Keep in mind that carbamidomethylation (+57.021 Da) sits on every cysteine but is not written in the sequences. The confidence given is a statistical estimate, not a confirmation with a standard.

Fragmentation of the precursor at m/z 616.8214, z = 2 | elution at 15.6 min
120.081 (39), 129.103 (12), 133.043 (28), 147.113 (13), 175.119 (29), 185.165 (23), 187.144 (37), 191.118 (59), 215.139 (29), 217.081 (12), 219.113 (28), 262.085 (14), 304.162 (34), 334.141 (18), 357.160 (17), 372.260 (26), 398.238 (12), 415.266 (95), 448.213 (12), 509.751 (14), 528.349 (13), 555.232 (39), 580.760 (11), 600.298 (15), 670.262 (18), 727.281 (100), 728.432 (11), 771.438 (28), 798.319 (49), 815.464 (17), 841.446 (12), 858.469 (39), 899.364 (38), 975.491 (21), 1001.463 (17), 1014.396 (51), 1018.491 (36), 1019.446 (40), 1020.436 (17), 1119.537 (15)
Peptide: ITCSGDALPK(carb)K
Confidence: 0.90
Other contenders: n/a
Mods: carbamylation on K10
Elemental formula: C51H89N15O18S
Calculated monoisotopic mass: 1231.6231 Da
Mass error: +4.2 ppm
Explained intensity: 37%
Bonds covered: 7 of 10
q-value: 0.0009
Protein: Immunoglobulin lambda variable 3-10 (IGLV3-10, A0A075B6K4)
Protein positions: 39-49
Stretches of unproven order: G5-A7, P9-K10
Peak identities: {"y1-H2O+": 129.103, "Imm-C(cam)": 133.043, "y1+": 147.113, "a2+": 187.144, "b2+": 215.139, "b3-H2O+": 357.160, "y3-NH3+": 398.238, "y3+": 415.266, "y9++": 509.751, "y4+": 528.349, "y7+": 771.438, "y8-NH3+": 841.446, "y8+": 858.469, "y9-NH3+": 1001.463, "y9+": 1018.491, "y10+": 1119.537}

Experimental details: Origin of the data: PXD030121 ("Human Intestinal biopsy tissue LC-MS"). organism=Homo sapiens. Biopsy ground in liquid nitrogen, TCA/acetone precipitation, urea solubilisation, reduction/alkylation, trypsin digestion; EASY-nLC 1200 nanoflow LC, Orbitrap Exploris 480, label-free. Experimental condition: material: colon biopsy tissue; clinical group: severe ulcerative colitis; treatment: none (no infliximab history). Enzyme used for proteolysis: trypsin. Acquired on Orbitrap Exploris 480 with HCD.